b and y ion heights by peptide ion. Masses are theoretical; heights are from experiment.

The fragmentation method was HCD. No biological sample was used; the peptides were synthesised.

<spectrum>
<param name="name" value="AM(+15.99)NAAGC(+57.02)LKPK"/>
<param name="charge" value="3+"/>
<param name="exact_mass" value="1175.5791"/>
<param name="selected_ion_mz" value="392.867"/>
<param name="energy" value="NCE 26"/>
<mz>147.113 219.080 243.176 244.166 323.191 333.123 351.702 372.261 387.221 404.160 422.739 475.197 479.761 485.345 532.218 553.278 645.375 702.397 773.434 844.471</mz>
<y>140 330 10 999 100 280 430 300 579 340 549 60 899 380 20 310 230 999 869 120</y>
<ion>"y1" "b2" "y4^2+" "y2" "y5^2+" "b3" "y6^2+" "y3" "y7^2+" "b4" "y8^2+" "b5" "y9^2+" "y4" "b6" "y10^2+" "y5" "y6" "y7" "y8"</ion>
</spectrum>

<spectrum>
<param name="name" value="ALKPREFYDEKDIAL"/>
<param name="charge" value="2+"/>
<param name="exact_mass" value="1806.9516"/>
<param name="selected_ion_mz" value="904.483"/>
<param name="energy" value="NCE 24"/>
<mz>689.362 746.875 803.415 838.936 1120.579</mz>
<y>154 538 999 999 154</y>
<ion>"b11^2+" "b12^2+" "y7" "b14^2+" "b9"</ion>
</spectrum>

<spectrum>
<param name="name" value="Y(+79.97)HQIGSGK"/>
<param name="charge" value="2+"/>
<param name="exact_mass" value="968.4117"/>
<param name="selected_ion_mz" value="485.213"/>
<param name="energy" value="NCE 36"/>
<mz>147.113 204.134 348.188 363.698 381.096 461.272 509.154 589.330 622.238</mz>
<y>300 250 280 410 999 90 400 90 200</y>
<ion>"y1" "y2" "y4" "y7^2+" "b2" "y5" "b3" "y6" "b4"</ion>
</spectrum>

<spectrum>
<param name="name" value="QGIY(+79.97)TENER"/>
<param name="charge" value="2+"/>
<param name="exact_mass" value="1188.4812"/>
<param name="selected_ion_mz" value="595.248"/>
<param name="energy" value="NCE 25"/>
<mz>175.119 186.087 299.171 304.162 418.204 446.166 502.708 531.219 547.247 643.249 648.295 891.324 1004.408 1061.430</mz>
<y>50 20 30 30 70 30 170 20 90 999 190 260 30 30</y>
<ion>"y1" "b2" "b3" "y2" "y3" "y6^2+" "y7^2+" "y8^2+" "y4" "b5" "y5" "y6" "y7" "y8"</ion>
</spectrum>

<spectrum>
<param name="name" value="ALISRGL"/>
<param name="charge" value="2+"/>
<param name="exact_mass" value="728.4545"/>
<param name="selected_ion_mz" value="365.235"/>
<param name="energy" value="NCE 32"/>
<mz>185.128 345.224 432.257 545.341 658.425</mz>
<y>100 20 579 999 60</y>
<ion>"b2" "y3" "y4" "y5" "y6"</ion>
</spectrum>

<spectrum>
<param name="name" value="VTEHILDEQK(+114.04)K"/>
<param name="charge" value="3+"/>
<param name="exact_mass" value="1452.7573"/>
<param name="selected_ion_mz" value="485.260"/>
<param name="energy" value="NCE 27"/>
<mz>147.113 201.123 389.251 404.714 467.225 562.807 580.309 627.328 646.352 677.852 693.393 761.379 808.420 874.463 987.547</mz>
<y>140 160 130 50 110 240 220 400 120 999 60 280 120 190 100</y>
<ion>"y1" "b2" "y2" "b7^2+" "b4" "y8^2+" "b5" "y9^2+" "y4" "y10^2+" "b6" "y5" "b7" "y6" "y7"</ion>
</spectrum>

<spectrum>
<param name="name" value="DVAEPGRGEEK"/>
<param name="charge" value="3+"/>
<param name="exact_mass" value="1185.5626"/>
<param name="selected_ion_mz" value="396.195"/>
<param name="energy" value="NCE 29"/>
<mz>147.113 215.103 276.155 286.140 386.701 451.222 462.219 486.741 675.342 772.395</mz>
<y>70 150 100 20 999 60 10 330 40 579</y>
<ion>"y1" "b2" "y2" "b3" "y7^2+" "y8^2+" "y4" "y9^2+" "y6" "y7"</ion>
</spectrum>

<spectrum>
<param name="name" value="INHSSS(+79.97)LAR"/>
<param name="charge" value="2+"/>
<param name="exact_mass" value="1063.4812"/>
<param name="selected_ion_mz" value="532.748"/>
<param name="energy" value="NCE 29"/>
<mz>175.119 228.134 246.156 365.193 410.173 419.184 476.206 613.271 700.303 837.361</mz>
<y>150 160 70 270 160 999 539 70 130 200</y>
<ion>"y1" "b2" "y2" "b3" "b7^2+" "y7^2+" "y8^2+" "y5" "y6" "y7"</ion>
</spectrum>

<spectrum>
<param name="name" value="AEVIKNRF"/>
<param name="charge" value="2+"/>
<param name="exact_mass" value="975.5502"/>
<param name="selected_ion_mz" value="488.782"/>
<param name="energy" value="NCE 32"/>
<mz>166.086 201.087 300.155 339.208 388.742 436.230 453.264 564.325 677.409 776.478</mz>
<y>110 889 370 150 270 310 210 999 929 579</y>
<ion>"y1" "b2" "b3" "y5^2+" "y6^2+" "y3" "y7^2+" "y4" "y5" "y6"</ion>
</spectrum>

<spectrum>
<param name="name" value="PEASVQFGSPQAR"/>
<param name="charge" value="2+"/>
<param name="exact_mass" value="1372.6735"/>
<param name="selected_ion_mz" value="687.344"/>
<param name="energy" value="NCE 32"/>
<mz>175.119 227.103 298.140 385.172 471.267 484.240 558.299 574.296 612.299 615.321 759.367 762.389 890.448 989.516 1076.548 1147.585 1276.628</mz>
<y>130 679 519 290 210 90 130 40 110 599 70 689 999 290 290 440 130</y>
<ion>"y1" "b2" "b3" "b4" "y4" "b5" "y5" "y11^2+" "b6" "y6" "b7" "y7" "y8" "y9" "y10" "y11" "y12"</ion>
</spectrum>

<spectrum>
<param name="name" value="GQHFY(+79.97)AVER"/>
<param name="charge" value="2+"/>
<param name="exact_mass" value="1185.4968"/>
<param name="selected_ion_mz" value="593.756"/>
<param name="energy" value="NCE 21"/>
<mz>175.119 186.087 304.162 323.146 470.215 474.267 501.216 713.244 717.297 864.365 883.350 1001.424 1012.392</mz>
<y>60 30 40 130 70 10 999 30 110 230 30 80 40</y>
<ion>"y1" "b2" "y2" "b3" "b4" "y4" "y7^2+" "b5" "y5" "y6" "b7" "y7" "b8"</ion>
</spectrum>